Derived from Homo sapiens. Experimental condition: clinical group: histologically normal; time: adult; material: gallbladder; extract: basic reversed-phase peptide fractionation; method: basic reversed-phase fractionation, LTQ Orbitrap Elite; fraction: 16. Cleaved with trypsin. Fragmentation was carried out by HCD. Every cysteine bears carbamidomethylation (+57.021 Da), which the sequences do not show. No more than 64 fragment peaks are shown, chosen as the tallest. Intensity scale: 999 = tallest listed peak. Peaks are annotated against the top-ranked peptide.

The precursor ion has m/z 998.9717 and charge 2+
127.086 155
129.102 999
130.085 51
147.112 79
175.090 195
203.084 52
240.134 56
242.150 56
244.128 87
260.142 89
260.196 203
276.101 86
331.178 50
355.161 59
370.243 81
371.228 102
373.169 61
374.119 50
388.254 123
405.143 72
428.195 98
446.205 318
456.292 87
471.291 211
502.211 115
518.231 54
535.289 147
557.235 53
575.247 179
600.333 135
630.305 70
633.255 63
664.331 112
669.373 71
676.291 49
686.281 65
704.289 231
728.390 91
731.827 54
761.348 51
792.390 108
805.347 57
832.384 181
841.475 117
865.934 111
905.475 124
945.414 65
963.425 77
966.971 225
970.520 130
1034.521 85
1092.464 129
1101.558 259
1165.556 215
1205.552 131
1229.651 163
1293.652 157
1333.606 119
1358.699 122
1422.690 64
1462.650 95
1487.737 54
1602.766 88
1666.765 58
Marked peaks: y1-H2O (129.102), y1-NH3 (130.085), y1 (147.112), a2 (175.090), b2 (203.084), internal IQ (242.150), internal KD (244.128), internal MK (260.142), y2 (260.196), internal M[+15.9949]Q (276.101), b3 (331.178), internal KDE-H2O (355.161), y3-H2O (370.243), y3-NH3 (371.228), internal KDE (373.169), internal DEE (374.119), y3 (388.254), internal QEM[+15.9949] (405.143), b4-H2O (428.195), b4 (446.205), y4-CH4SO (471.291), internal KDEE (502.211), y4 (535.289), b5-H2O (557.235), b5 (575.247), y5-CH4SO (600.333), y5 (664.331), a6 (676.291), b6-H2O (686.281), b6 (704.289), y6-CH4SO (728.390), b12++ (731.827), y6 (792.390), b13++ (805.347), b7 (832.384), y7-CH4SO (841.475), y7 (905.475), b8-H2O (945.414), b8 (963.425), p-CH4SO++ (966.971), y8-CH4SO (970.520), y8 (1034.521), b9 (1092.464), y9-CH4SO (1101.558), y9 (1165.556), b10 (1205.552), y10-CH4SO (1229.651), y10 (1293.652), b11 (1333.606), y11-CH4SO (1358.699), y11 (1422.690), b12 (1462.650), y12-CH4SO (1487.737), y13-CH4SO (1602.766), y13 (1666.765)
Peptide call: AMKDEEKMEIQEM[+15.9949]QLK
Estimated confidence: 0.50
Also possible: AMKDEEKMELQEM[+15.9949]QLK (prob. 0.50)
Mass alone cannot separate the I and L versions.
Neutral mass: 1995.929 Da